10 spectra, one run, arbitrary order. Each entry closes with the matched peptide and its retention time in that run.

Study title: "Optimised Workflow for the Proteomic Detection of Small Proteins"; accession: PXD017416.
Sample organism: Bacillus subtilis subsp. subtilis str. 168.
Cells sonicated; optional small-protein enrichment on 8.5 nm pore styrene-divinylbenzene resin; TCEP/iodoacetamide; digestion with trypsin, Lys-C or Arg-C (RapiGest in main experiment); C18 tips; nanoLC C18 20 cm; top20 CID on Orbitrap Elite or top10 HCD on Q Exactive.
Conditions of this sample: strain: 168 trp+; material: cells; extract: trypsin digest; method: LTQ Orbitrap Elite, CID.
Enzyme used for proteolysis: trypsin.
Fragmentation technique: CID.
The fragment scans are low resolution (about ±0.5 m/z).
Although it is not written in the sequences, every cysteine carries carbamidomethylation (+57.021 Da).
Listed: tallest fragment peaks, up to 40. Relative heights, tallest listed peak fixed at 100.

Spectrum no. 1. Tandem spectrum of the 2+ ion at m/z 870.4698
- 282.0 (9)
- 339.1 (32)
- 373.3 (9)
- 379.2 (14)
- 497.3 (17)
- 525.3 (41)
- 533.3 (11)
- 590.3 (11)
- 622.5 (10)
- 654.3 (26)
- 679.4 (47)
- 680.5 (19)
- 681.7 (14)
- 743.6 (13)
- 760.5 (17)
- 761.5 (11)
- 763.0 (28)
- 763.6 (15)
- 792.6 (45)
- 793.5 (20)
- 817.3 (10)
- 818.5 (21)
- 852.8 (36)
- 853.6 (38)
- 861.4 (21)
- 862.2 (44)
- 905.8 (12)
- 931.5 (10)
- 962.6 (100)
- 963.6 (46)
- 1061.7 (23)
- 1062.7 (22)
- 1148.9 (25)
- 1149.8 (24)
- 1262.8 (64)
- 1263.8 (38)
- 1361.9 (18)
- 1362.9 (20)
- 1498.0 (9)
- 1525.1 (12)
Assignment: NTYVNSVGILGSYKPK, 0.99
Ion assignments: 622.5 is y5, 792.6 is y7, 905.8 is y8, 962.6 is y9, 1148.9 is y11, 1262.8 is y12, 1361.9 is y13, 1525.1 is y14, 763.0 is y14++, 379.2 is b3, 760.5 is b7-H2O, 818.5 is b8-NH3, 931.5 is b9-NH3, 679.4 is y6 or b6, 1061.7 is b10 or y10, 861.4 is p-H2O++, 793.5 is y7 iso1, 963.6 is y9 iso1, 1263.8 is y12 iso1
Recorded at 72.2 min

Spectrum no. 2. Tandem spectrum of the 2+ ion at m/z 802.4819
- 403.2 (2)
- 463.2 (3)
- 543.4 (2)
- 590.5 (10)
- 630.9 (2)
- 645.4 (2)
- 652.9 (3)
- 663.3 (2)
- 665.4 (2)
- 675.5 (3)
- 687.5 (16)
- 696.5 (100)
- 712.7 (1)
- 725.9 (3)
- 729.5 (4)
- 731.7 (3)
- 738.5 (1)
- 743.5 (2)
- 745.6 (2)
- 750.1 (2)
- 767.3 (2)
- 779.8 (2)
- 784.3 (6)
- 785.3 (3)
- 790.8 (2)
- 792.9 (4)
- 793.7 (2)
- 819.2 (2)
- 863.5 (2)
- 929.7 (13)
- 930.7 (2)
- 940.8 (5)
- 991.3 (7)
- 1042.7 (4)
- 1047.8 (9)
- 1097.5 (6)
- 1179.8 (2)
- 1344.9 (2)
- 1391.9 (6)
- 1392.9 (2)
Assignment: LVPDHISLWGLLLK, 0.99
Ion assignments: 543.4 is y5, 729.5 is y6, 929.7 is y8, 1042.7 is y9, 590.5 is y10++, 1391.9 is y12, 696.5 is y12++, 675.5 is b6, 1344.9 is b12, 687.5 is y12-H2O++, 930.7 is y8 iso1, 1392.9 is y12 iso1
Recorded at 137.6 min

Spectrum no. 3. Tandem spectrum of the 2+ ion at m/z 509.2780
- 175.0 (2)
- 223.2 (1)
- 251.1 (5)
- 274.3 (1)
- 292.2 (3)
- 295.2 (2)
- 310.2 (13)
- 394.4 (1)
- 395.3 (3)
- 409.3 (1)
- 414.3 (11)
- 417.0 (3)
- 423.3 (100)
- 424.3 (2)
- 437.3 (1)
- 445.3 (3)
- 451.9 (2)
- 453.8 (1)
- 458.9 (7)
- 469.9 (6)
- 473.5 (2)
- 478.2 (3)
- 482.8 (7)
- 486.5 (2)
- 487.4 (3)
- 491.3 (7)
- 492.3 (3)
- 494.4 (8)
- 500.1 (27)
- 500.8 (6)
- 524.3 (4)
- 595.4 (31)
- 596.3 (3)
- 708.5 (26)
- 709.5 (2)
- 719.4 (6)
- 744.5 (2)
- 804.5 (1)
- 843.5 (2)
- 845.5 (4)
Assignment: TAHLTGYVR, 0.99
Ion assignments: 437.3 is y3, 494.4 is y4, 595.4 is y5, 708.5 is y6, 845.5 is y7, 458.9 is y8++, 310.2 is b3, 423.3 is b4, 524.3 is b5, 843.5 is b8, 414.3 is y7-H2O++, 292.2 is b3-H2O, 395.3 is a4, 500.1 is p-H2O++, 424.3 is b4 iso1, 596.3 is y5 iso1, 709.5 is y6 iso1
Recorded at 20.9 min

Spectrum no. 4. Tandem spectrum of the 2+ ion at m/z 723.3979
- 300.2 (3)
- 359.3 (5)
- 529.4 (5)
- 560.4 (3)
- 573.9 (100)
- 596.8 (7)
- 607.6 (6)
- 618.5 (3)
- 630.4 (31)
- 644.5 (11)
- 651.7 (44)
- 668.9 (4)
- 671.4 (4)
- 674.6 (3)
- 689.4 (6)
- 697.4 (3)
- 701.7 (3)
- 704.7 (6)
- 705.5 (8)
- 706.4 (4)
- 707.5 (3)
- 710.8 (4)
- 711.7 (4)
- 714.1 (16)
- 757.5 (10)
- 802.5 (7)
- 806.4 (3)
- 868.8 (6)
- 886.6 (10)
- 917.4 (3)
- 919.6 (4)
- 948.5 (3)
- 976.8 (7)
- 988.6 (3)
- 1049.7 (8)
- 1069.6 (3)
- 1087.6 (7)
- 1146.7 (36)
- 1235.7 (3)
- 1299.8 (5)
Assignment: ADLPYEIDGIVIK, 0.99
Ion assignments: 359.3 is y3, 529.4 is y5, 644.5 is y6, 757.5 is y7, 886.6 is y8, 1049.7 is y9, 1146.7 is y10, 573.9 is y10++, 630.4 is y11++, 300.2 is b3, 560.4 is b5, 689.4 is b6, 802.5 is b7, 917.4 is b8, 1087.6 is b10, 1299.8 is b12, 671.4 is b6-H2O, 1069.6 is b10-H2O, 714.1 is p-H2O++
Recorded at 115.5 min

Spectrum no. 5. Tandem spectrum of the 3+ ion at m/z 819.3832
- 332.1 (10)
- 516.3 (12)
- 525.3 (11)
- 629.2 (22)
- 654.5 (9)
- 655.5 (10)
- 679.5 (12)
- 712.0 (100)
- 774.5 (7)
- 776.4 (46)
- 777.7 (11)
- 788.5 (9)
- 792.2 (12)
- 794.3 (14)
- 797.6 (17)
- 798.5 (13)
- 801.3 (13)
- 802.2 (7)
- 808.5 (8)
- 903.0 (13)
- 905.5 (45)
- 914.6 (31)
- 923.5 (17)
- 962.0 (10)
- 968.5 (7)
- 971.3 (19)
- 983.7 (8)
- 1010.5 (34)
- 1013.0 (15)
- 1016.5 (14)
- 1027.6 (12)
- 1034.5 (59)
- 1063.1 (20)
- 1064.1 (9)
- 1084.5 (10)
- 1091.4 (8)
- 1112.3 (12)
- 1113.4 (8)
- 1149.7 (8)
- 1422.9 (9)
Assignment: DDVADLYLEPSEVSEDYIANAK, 0.99
Ion assignments: 332.1 is y3, 679.5 is y6, 794.3 is y7, 923.5 is y8, 1010.5 is y9, 1422.9 is y13, 712.0 is y13++, 776.4 is y14++, 914.6 is y16++, 629.2 is b6, 792.2 is b7, 905.5 is b8, 1034.5 is b9, 1027.6 is b18++, 1063.1 is b19++, 1091.4 is y10-H2O, 654.5 is y12-H2O++, 774.5 is b7-H2O, 1016.5 is b9-H2O, 516.3 is y5 or b5, 962.0 is b17-H2O++ or y17-H2O++, 971.3 is y17++ or b17++
Recorded at 133.5 min

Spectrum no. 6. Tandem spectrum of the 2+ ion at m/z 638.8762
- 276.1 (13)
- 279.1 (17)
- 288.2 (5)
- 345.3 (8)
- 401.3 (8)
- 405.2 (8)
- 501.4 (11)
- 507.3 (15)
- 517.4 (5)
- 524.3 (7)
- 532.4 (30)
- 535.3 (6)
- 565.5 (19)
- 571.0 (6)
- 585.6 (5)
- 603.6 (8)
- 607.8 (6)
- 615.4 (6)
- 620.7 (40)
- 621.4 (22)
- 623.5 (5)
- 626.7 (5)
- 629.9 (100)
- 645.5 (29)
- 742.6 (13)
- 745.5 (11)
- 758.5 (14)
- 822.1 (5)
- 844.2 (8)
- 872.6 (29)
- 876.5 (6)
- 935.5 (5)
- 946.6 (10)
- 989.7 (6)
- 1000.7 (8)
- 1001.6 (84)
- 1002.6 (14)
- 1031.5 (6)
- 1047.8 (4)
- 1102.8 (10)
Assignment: FKENLLMLIR, 0.99
Ion assignments: 288.2 is y2, 401.3 is y3, 532.4 is y4, 645.5 is y5, 758.5 is y6, 872.6 is y7, 1001.6 is y8, 565.5 is y9++, 276.1 is b2, 405.2 is b3, 745.5 is b6, 876.5 is b7, 989.7 is b8, 1102.8 is b9, 615.4 is b5-NH3, 501.4 is b4-H2O or y8++, 629.9 is p-H2O++, 1002.6 is y8 iso1
Recorded at 93.2 min

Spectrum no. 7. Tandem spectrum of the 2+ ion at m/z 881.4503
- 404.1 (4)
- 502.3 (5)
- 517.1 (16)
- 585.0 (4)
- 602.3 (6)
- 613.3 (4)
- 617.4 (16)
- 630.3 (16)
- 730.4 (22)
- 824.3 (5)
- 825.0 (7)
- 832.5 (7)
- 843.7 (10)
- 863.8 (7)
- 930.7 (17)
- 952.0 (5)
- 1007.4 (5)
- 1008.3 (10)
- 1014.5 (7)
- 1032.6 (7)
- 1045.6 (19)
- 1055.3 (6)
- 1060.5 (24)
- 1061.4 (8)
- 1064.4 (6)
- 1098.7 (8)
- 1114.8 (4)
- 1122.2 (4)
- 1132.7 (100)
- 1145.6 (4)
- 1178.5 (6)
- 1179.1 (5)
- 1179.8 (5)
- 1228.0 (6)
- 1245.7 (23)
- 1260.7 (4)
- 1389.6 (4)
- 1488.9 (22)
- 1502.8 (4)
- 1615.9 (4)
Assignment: ICDQISDSILDEILK, 0.99
Ion assignments: 502.3 is y4, 617.4 is y5, 730.4 is y6, 843.7 is y7, 930.7 is y8, 1045.6 is y9, 1132.7 is y10, 1245.7 is y11, 1488.9 is y13, 825.0 is y14++, 517.1 is b4, 630.3 is b5, 832.5 is b7, 1032.6 is b9, 1145.6 is b10, 1260.7 is b11, 1389.6 is b12, 1502.8 is b13, 1615.9 is b14, 1114.8 is y10-H2O, 613.3 is b5-NH3, 1014.5 is b9-H2O, 602.3 is a5
Recorded at 145.6 min

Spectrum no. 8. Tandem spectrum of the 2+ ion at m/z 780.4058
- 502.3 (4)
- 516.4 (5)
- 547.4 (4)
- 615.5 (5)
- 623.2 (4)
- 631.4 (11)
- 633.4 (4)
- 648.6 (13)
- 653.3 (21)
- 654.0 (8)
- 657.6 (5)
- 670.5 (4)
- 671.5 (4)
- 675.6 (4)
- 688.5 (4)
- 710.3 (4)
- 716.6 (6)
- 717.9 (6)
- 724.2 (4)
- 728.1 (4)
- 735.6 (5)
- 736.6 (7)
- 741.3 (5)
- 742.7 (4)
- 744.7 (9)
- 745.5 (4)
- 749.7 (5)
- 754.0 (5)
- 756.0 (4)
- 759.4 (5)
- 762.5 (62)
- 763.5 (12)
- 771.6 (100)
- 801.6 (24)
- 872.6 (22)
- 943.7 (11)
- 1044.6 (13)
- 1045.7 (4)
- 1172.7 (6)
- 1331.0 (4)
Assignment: QTSAQTAAGLEQLNK, 0.99
Ion assignments: 502.3 is y4, 631.4 is y5, 744.7 is y6, 801.6 is y7, 872.6 is y8, 943.7 is y9, 1044.6 is y10, 1172.7 is y11, 716.6 is y14++, 516.4 is b5, 688.5 is b7, 759.4 is b8, 670.5 is b7-H2O, 671.5 is b7-NH3, 771.6 is p-H2O++, 745.5 is y6 iso1, 1045.7 is y10 iso1
Recorded at 47.4 min

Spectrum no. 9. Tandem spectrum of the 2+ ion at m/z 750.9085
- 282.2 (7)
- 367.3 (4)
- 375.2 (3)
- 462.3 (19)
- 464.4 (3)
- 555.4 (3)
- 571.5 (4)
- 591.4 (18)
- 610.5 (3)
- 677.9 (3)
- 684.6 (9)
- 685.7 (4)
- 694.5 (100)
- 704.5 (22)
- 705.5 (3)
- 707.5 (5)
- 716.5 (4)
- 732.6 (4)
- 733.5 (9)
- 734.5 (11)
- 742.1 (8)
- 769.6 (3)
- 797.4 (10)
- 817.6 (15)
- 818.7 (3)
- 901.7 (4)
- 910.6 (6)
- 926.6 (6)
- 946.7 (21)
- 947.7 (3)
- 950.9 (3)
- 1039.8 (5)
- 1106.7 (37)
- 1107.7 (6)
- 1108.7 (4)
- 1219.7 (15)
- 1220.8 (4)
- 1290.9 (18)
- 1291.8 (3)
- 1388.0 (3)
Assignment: IPALCELLESISR, 0.99
Ion assignments: 375.2 is y3, 462.3 is y4, 591.4 is y5, 704.5 is y6, 817.6 is y7, 946.7 is y8, 1106.7 is y9, 1219.7 is y10, 610.5 is y10++, 1290.9 is y11, 694.5 is y12++, 282.2 is b3, 555.4 is b5, 684.6 is b6, 797.4 is b7, 910.6 is b8, 1039.8 is b9, 367.3 is a4, 769.6 is a7, 742.1 is p-H2O++, 685.7 is b6 iso1, 705.5 is y6 iso1, 818.7 is y7 iso1, 947.7 is y8 iso1, 1107.7 is y9 iso1, 1220.8 is y10 iso1, 1291.8 is y11 iso1
Recorded at 145.8 min

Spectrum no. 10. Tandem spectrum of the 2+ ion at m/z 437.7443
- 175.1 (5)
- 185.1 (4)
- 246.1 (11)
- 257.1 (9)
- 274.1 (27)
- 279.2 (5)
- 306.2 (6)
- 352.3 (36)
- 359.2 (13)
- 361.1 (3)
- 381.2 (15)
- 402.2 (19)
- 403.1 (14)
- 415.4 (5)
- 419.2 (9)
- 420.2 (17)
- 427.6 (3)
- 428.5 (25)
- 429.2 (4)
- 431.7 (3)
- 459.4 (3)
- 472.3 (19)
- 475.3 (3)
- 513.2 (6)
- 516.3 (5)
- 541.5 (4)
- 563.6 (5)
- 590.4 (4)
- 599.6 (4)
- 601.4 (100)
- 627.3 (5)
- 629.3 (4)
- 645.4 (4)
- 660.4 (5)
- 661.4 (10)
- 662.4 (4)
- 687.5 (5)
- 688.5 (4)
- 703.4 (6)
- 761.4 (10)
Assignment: LCELLAR, 0.99
Ion assignments: 175.1 is y1, 359.2 is y3, 472.3 is y4, 601.4 is y5, 761.4 is y6, 381.2 is y6++, 274.1 is b2, 403.1 is b3, 516.3 is b4, 629.3 is b5, 257.1 is b2-NH3, 246.1 is y2 or a2, 428.5 is p-H2O++
Recorded at 54.5 min